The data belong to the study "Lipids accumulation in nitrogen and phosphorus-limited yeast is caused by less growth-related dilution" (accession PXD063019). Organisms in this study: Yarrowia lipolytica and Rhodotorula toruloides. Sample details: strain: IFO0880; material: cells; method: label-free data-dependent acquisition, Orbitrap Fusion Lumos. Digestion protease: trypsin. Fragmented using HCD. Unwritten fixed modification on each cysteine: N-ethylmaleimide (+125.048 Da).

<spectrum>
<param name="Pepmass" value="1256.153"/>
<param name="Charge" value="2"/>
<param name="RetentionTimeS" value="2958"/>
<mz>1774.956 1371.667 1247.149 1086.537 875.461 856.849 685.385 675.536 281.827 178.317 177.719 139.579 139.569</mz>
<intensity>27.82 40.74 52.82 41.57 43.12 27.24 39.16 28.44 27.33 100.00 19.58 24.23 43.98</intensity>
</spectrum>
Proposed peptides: {"RTSVVSASSPNPTSPSLASPVVEGGK": "60%"}
Precursor neutral mass: 2510.291 Da
Fragment annotation:
685.385 y7
875.461 b9
1086.537 b11
1247.149 parent-H2O++
1371.667 b14